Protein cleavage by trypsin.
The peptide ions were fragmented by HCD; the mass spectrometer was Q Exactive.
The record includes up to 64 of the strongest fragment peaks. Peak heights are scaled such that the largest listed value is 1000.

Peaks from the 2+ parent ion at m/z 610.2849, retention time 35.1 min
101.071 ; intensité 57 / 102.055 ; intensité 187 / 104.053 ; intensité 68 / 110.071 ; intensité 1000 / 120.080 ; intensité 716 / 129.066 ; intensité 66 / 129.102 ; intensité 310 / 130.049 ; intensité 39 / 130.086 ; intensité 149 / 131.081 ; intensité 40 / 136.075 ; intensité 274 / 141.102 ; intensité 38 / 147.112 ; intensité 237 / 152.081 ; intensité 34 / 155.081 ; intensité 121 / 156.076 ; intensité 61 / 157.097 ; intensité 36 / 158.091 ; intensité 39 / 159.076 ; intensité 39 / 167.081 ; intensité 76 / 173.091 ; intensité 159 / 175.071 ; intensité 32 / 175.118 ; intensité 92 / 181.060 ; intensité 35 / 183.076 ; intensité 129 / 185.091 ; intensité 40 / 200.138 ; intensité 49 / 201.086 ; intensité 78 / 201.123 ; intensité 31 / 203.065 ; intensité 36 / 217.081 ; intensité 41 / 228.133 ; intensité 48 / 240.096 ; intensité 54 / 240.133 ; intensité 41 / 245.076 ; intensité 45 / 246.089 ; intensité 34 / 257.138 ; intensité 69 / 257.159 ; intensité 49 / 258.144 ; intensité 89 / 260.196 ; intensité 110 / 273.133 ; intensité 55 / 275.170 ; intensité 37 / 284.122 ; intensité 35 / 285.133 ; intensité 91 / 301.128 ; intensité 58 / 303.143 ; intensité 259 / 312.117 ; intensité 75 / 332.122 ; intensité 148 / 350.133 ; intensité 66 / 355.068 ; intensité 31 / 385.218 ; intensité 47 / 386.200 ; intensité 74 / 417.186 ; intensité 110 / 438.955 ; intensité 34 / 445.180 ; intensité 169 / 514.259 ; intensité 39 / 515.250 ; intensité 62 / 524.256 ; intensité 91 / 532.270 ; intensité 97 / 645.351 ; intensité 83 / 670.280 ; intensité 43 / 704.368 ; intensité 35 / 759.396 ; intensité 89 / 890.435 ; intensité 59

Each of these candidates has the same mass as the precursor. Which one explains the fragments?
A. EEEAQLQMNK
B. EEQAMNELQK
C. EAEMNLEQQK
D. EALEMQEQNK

Option: C; peptide: EAEMNLEQQK. Per candidate, the matched b and y ions number 1 for A, 2 for B, 7 for C and 2 for D.

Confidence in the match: 0.99
Explained peaks:
  101.071 immonium Q
  102.055 a1
  104.053 immonium M
  129.102 y1-H2O
  130.086 y1-NH3
  147.112 y1
  173.091 a2
  183.076 b2-H2O
  201.086 b2
  257.159 y2-H2O
  258.144 y2-NH3
  275.170 y2
  312.117 b3-H2O
  385.218 y3-H2O
  386.200 y3-NH3
  514.259 y4-H2O
  532.270 y4
  645.351 y5
  670.280 b6-H2O
  759.396 y6
  890.435 y7